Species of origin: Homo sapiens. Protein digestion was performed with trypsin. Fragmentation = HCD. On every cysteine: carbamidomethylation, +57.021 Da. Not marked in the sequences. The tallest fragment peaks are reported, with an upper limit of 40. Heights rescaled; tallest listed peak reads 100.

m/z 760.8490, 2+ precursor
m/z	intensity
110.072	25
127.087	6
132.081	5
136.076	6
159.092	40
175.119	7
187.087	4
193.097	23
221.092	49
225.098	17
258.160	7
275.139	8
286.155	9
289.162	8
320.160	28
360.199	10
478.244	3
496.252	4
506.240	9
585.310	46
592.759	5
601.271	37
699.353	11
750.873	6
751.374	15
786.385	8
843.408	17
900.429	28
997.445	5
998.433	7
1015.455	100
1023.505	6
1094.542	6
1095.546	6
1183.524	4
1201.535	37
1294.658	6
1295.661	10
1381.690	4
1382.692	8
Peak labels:
175.12,y1
289.16,y2
360.20,y3
585.31,y5
699.35,y6
786.39,y7
843.41,y8
900.43,y9
1015.46,y10
1201.54,y11
601.27,y11(2+)
221.09,b2
320.16,b3
506.24,b4
997.45,y10-H2O
998.43,y10-NH3
1183.52,y11-H2O
592.76,y11-NH3(2+)
193.10,a2
478.24,a4
258.16,int VW-CO
286.16,int VW
136.08,Imm-Y
159.09,Imm-W
Candidate sequences:
  GYVWN[Deamidated]GGSNPQANR (99%)
Mods: deamidation on N5
Chemical formula: C65H93N21O22
Calculated monoisotopic mass: 1519.6804 Da
Precursor mass error: +2.0 ppm
Source protein: Serine/threonine-protein kinase RIO1 (RIOK1, Q9BRS2)
Position in protein: 82-95
Order taken from the database: G1-Y2, P10-Q11